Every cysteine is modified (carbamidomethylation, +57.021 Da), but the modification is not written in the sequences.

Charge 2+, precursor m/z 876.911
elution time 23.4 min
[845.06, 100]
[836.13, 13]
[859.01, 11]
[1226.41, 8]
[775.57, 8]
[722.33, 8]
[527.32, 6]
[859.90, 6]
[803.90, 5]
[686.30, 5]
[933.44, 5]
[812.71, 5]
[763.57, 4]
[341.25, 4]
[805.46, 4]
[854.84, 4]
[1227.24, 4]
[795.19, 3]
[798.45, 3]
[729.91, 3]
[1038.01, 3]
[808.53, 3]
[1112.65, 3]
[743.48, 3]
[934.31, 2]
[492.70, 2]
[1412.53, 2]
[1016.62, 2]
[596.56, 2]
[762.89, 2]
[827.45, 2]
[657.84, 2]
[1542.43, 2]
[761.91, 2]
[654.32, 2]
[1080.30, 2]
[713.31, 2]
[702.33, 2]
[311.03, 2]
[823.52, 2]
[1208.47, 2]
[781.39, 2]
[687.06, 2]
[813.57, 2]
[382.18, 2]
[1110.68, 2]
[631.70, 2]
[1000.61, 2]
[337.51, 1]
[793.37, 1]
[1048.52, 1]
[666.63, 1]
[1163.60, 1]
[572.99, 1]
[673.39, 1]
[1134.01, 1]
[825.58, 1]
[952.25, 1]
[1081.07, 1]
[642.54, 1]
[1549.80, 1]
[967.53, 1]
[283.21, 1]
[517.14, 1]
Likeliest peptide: YFAYQM(ox)KYDSVHGK (prob. 0.99)
PTMs: oxidation on M6
Chemical formula: C81H113N19O23S
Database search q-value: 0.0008
From protein: Glyceraldehyde-3-phosphate dehydrogenase, glycosomal (P22512)
Residues: 45-58
Taxon: Trypanosoma brucei
Measured neutral mass: 1751.807 Da
Order not shown by the fragments: Y1-A3, Y4-M6, Y8-D9, S10-V11, H12-G13
Identified fragments: 341.25 = y3, 686.30 = y11^2, 803.90 = b13^2, 805.46 = y7, 933.44 = y8, 934.31 = y8 M+1, 1226.41 = b9, 1227.24 = b9 M+1, 1412.53 = b11

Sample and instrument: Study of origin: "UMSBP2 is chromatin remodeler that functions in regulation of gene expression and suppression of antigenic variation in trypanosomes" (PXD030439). Organism(s): Trypanosoma brucei. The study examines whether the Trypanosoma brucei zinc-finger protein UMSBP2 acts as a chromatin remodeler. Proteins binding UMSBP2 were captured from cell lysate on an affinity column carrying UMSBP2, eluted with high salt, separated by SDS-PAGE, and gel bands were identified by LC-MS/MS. Recorded for this sample: material: cell lysate; treatment: affinity pull-down with TbUMSBP2 bait; extract: high-salt eluate, SDS-PAGE gel band, tryptic digest. The sample was digested using trypsin. Recorded with CID fragmentation (instrument: LTQ Orbitrap). The fragment scans are low resolution (about ±0.5 m/z).